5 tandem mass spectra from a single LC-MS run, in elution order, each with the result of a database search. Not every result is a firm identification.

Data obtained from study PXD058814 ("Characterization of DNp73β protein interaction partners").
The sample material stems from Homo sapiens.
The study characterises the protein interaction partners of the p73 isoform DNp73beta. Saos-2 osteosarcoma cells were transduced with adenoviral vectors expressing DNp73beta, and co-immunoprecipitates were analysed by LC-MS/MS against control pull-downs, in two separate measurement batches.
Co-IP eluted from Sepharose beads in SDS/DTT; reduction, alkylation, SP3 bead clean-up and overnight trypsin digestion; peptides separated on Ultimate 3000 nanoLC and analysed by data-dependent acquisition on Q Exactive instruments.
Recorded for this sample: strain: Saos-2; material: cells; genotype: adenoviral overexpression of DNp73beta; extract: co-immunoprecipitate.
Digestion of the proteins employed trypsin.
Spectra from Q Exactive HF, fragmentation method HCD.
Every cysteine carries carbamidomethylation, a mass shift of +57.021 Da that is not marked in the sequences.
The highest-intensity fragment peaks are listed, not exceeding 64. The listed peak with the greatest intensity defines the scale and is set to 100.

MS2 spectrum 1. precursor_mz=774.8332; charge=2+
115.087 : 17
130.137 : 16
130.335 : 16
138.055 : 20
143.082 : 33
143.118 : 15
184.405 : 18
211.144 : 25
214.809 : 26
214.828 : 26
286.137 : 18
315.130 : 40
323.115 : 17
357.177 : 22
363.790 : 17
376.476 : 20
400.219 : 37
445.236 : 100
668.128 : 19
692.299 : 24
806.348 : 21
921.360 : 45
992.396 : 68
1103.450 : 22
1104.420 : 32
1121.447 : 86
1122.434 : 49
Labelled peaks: no ion series assigned
Putative IDs: unidentified
Neutral mass: 1547.652 Da

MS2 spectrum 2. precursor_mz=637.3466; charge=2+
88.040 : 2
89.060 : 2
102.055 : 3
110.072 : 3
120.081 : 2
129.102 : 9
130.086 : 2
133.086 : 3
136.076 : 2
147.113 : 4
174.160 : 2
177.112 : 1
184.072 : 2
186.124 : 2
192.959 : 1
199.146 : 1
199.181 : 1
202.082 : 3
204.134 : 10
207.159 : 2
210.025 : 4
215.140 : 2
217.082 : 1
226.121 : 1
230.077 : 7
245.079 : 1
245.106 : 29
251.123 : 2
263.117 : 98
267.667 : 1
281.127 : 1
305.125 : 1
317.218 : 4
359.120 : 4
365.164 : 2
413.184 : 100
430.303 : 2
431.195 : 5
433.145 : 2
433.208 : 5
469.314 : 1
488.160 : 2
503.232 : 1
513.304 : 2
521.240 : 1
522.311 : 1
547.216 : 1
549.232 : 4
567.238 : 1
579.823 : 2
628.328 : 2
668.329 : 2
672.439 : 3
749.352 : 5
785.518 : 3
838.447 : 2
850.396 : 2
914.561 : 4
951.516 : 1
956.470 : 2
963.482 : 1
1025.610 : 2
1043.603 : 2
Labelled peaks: no ion series assigned
Putative IDs: unidentified
Neutral mass: 1272.679 Da

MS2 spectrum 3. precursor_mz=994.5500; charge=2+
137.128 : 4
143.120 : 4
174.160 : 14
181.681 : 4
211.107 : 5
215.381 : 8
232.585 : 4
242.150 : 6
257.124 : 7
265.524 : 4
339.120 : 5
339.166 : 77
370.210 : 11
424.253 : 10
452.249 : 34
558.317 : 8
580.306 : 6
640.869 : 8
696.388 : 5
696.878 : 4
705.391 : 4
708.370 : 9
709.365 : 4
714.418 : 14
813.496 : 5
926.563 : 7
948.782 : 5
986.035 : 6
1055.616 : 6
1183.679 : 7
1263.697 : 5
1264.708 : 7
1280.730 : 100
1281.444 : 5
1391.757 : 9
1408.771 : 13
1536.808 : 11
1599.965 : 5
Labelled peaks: no ion series assigned
Putative IDs: unassigned
Neutral mass: 1987.085 Da

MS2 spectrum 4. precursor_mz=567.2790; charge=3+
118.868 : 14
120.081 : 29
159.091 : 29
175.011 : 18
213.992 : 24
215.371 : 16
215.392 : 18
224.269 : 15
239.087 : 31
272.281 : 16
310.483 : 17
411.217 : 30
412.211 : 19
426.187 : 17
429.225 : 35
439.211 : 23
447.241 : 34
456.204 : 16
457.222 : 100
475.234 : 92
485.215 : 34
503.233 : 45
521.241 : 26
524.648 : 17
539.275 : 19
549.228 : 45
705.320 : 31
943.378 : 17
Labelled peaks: no ion series assigned
Putative IDs: no peptide assigned
Neutral mass: 1698.815 Da

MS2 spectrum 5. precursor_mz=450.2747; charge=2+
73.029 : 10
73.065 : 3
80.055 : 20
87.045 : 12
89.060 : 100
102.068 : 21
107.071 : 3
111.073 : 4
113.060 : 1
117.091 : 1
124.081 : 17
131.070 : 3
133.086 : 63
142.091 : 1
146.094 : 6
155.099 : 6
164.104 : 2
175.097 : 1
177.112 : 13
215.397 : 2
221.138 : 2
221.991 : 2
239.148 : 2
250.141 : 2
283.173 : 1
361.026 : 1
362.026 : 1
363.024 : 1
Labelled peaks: no ion series assigned
Putative IDs: none found
Neutral mass: 898.535 Da